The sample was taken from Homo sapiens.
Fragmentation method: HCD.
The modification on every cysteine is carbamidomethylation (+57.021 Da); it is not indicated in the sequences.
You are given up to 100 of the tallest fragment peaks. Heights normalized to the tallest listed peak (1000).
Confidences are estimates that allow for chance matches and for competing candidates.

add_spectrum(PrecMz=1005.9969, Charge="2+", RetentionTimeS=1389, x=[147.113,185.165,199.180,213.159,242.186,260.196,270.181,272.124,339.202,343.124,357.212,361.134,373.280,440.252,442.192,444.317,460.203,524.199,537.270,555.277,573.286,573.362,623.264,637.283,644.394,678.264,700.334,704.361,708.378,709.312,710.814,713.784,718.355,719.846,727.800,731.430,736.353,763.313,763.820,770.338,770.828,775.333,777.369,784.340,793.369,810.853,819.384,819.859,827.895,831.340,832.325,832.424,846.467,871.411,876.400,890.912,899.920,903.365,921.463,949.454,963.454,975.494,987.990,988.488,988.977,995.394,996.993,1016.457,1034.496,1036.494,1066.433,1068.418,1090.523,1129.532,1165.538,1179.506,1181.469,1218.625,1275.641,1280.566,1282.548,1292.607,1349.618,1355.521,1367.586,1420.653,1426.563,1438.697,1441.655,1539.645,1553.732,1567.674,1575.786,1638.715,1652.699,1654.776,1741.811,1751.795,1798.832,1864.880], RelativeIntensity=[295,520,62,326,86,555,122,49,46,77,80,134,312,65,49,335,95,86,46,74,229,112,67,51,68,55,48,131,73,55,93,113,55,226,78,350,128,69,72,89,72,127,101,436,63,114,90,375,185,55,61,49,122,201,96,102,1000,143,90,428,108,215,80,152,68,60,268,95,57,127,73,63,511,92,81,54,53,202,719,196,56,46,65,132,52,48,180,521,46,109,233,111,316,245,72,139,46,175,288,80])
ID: IVGSTDYGKDEDSAEALLK (prob. 0.99)
Modified residues: none
Molecular formula: C86H139N21O34
Precursor error: -0.0 ppm
Bonds covered: 18 of 18
Protein match: Spectrin alpha chain, non-erythrocytic 1 (SPTAN1, Q13813)
Observed mass: 2009.979 Da
Residues whose order the peaks leave open: none
Assigned peaks: y1 = 147.11, a2 = 185.17, b2 = 213.16, a3 = 242.19, y2 = 260.20, b3 = 270.18, internal AEA = 272.12, b4-H2O = 339.20, b4 = 357.21, internal GSTD = 361.13, y3 = 373.28, b5-H2O = 440.25, y4 = 444.32, b6-H2O = 555.28, b6 = 573.29, y5 = 573.36, y6 = 644.39, b14-H2O^2 = 710.81, y7 = 731.43, b7 = 736.35, b15-H2O^2 = 775.33, y14^2 = 777.37, b15^2 = 784.34, b8 = 793.37, b16-H2O^2 = 810.85, y15-NH3^2 = 819.38, b16^2 = 819.86, y15^2 = 827.90, y16^2 = 871.41, b17^2 = 876.40, y17-H2O^2 = 890.91, y17^2 = 899.92, b9 = 921.46, y18^2 = 949.45, y9 = 975.49, precursor-H2O^2 = 996.99, b10 = 1036.49, y10 = 1090.52, b11 = 1165.54, y11 = 1218.63, y12 = 1275.64, b12 = 1280.57, b13 = 1367.59, y13 = 1438.70, y14 = 1553.73, b15 = 1567.67, b16 = 1638.72, y15 = 1654.78, y16 = 1741.81, b17 = 1751.80, y17 = 1798.83, b18 = 1864.88